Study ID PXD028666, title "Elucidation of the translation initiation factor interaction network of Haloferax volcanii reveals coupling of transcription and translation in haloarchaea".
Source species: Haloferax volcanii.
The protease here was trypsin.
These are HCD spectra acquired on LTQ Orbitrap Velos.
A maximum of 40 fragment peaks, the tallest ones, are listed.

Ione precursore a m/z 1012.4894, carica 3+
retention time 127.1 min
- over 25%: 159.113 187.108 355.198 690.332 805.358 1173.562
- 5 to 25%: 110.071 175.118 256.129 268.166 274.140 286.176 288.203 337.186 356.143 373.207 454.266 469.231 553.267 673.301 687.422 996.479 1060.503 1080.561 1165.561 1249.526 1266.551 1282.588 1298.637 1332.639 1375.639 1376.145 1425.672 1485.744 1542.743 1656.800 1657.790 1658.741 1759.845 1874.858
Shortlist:
  SVVSVSMPEELLNRIDQFADDHGYTGR [90%]
Chemical formula: C130H203N37O45S | Monoisotopic mass: 3034.4454 Da | Protein: Putative nickel-responsive regulator (nikR, A0A558G1C1) | Measured neutral mass: 3034.446 Da | Order not fixed by the main ion series: S1-V2, S6-E9, E10-D16, Q17-D20, G23-G26
Peak assignments:
y1 175.118
y5 553.267
y6 690.332
y7 805.358
y11 1266.551
y18++ 1060.503
y22++ 1282.588
y24++ 1375.639
b2 187.108
b3 286.176
b4 373.207
b21++ 1173.562
y6-NH3 673.301
y11-NH3 1249.526
b3-H2O 268.166
b4-H2O 355.198
b5-H2O 454.266
a2 159.113
int(SVS-H2O) 256.129
int(SVS) 274.140
int(PEE) 356.143
int(PEEL) 469.231
Imm-H 110.071
y24++ isotope 1376.145